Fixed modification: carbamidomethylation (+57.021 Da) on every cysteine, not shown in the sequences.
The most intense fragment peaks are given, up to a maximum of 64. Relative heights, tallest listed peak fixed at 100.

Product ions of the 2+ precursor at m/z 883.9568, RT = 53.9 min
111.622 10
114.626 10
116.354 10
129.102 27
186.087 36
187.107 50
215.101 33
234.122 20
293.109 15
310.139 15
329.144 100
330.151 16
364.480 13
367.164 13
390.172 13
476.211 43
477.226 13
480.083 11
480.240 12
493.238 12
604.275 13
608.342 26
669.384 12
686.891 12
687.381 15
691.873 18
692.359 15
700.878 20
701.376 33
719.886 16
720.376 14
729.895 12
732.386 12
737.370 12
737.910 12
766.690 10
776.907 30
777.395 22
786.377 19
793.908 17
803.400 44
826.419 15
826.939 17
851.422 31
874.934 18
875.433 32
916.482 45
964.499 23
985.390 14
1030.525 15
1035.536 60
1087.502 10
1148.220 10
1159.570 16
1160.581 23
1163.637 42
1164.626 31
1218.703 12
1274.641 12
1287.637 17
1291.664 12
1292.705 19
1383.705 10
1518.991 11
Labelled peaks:
186.087: internal-GQ
187.107: a2
215.101: b2
293.109: y2-NH3
310.139: y2
329.144: b3
367.164: y3
476.211: b4
480.240: y4
604.275: b5
608.342: y5
691.873: b12-H2O 2+
692.359: b12-NH3 2+
700.878: b12 2+
701.376: b12 2+ M+1
719.886: y12 2+
720.376: b13-H2O 2+
737.370: y6
776.907: y13 2+
786.377: b7-NH3
803.400: b7
851.422: y7
875.433: parent-NH3 2+
916.482: b8
964.499: y8
1030.525: b9
1035.536: y9
1159.570: b10
1163.637: y10
1383.705: b12-NH3
Peptide candidates:
* N(+0.98)VNFQKAINEKLGQY [95%]
Molecular formula: C79H123N21O25; Theoretical neutral mass: 1765.8999 Da; Error: -0.5 ppm; Observed mass: 1765.899 Da

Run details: Organism of origin: Homo sapiens. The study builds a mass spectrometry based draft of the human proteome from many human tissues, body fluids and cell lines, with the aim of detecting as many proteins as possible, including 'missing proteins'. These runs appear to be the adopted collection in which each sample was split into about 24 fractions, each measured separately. MS2 fragmentation method: HCD.